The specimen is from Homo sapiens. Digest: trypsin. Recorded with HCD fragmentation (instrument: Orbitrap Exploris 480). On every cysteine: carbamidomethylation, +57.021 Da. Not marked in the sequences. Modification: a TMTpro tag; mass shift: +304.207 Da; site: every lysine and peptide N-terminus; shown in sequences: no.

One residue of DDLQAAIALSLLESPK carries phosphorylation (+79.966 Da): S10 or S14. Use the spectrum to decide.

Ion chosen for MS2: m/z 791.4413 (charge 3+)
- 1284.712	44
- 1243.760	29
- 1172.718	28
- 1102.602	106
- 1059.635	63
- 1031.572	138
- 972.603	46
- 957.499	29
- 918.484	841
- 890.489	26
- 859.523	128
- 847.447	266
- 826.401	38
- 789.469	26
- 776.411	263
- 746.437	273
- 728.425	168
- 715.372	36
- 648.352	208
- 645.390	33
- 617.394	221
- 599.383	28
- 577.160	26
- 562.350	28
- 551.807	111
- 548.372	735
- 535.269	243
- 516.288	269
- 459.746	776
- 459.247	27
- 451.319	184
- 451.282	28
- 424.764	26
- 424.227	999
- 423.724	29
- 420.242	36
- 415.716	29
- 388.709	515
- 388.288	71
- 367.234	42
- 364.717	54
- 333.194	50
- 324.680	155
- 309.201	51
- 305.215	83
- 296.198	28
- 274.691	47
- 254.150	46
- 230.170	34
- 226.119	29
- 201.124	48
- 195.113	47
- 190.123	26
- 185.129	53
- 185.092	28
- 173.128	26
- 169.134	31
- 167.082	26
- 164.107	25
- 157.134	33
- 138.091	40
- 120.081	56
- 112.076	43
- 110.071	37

S14 is the modified position, so the peptide reads DDLQAAIALSLLES(+79.97)PK. The fragment evidence, y3 at 715.372 and y5 at 957.499, agrees with S14 but not with S10.

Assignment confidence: very high, 99%
Annotation:
m/z 157.134: internal AI-CO
m/z 173.128: internal LS-CO
m/z 185.129: internal AI
m/z 201.124: internal LS
m/z 274.691: y2²⁺
m/z 305.215: cleaved tag
m/z 309.201: y3-H3PO4²⁺
m/z 420.242: b1
m/z 451.319: y1
m/z 535.269: b2
m/z 548.372: y2
m/z 617.394: y3-H3PO4
m/z 648.352: b3
m/z 715.372: y3
m/z 746.437: y4-H3PO4
m/z 776.411: b4
m/z 826.401: y4-H2O
m/z 847.447: b5
m/z 859.523: y5-H3PO4
m/z 890.489: a6
m/z 918.484: b6
m/z 957.499: y5
m/z 972.603: y6-H3PO4
m/z 1031.572: b7
m/z 1059.635: y7-H3PO4
m/z 1102.602: b8
m/z 1172.718: y8-H3PO4
m/z 1243.760: y9-H3PO4
m/z 1284.712: b10-H2O